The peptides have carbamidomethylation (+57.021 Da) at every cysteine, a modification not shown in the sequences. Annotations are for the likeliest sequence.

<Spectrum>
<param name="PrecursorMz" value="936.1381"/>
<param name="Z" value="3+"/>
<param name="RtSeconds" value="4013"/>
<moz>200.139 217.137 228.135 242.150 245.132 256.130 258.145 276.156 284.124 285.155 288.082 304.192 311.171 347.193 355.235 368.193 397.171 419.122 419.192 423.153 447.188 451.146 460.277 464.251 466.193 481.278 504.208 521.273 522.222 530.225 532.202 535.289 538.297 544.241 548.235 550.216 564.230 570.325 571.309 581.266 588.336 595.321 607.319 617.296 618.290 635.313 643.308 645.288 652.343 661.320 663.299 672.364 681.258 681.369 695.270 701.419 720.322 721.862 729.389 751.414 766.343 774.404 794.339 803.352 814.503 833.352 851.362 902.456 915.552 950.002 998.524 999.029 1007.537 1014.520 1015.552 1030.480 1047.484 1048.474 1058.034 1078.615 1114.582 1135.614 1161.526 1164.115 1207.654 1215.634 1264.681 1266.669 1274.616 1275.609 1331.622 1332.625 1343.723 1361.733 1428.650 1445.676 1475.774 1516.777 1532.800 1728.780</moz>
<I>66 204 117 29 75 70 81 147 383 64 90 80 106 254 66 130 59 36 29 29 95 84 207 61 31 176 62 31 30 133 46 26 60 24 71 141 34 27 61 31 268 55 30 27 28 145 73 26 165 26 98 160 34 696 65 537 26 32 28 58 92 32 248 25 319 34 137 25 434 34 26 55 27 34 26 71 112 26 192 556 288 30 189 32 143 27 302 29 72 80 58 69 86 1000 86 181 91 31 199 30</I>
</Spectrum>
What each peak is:
  276.156 y2
  347.193 y3
  460.277 y4
  588.336 y5
  701.419 y6
  814.503 y7
  915.552 y8
  1078.615 y9
  1207.654 y10
  1264.681 y11
  1361.733 y12
  681.369 y12^2
  1475.774 y13
  1532.800 y14
  245.132 b2
  532.202 b5
  695.270 b6
  794.339 b7
  851.362 b8
  1047.484 b10
  1161.526 b11
  1274.616 b12
  1331.622 b13
  1445.676 b14
  1728.780 b17
  258.145 y2-H2O
  570.325 y5-H2O
  571.309 y5-NH3
  595.321 y10-H2O^2
  1343.723 y12-H2O
  672.364 y12-H2O^2
  729.389 y13-H2O^2
  998.524 y19-NH3^2
  833.352 b8-H2O
  1428.650 b14-NH3
  217.137 a2
  766.343 a7
  200.139 internal NL-CO
  228.135 internal NL
  242.150 internal LQ
  284.124 internal PGE
  285.155 internal NLG
  288.082 internal N(deam)GD
  311.171 internal PVN
  355.235 internal ILQ
  368.193 internal GPVN
  419.122 internal MN(deam)GD
  447.188 internal PGEY
  451.146 internal N(deam)GDY
  481.278 internal PVNLG
  548.235 internal PGEYT
  661.320 internal PGEYTI
  999.029 y19-NH3^2 M+1
  1275.609 b12 M+1
  1332.625 b13 M+1
Best hit: LMN(deam)GDYVGPVNLGNPGEYTILQLAEK, 0.95
Theoretical neutral mass: 2805.3895 Da | Mass error: +1.1 ppm | Intensity explained: 78% | Cleavages seen: 20 of 25 | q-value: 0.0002 | Protein: UDP-glucuronate decarboxylase (rfbB, P74036) | Location: 243-268 | Order not fixed by the main ion series: L1-M2, N3-D5, P9-V10, E25-K26

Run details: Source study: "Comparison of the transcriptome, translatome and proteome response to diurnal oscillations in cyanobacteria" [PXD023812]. Sample source (organism): Synechocystis sp. PCC 6803 substr. GT-I. Conditions of this sample: strain: PCC 6803 substrain GT-I; material: cells; medium: BG-11; setting: turbidostat photobioreactor, artificial day-night light regime, 7% CO2. Proteolytic enzyme: trypsin. Instrument and fragmentation method: Q Exactive HF, HCD.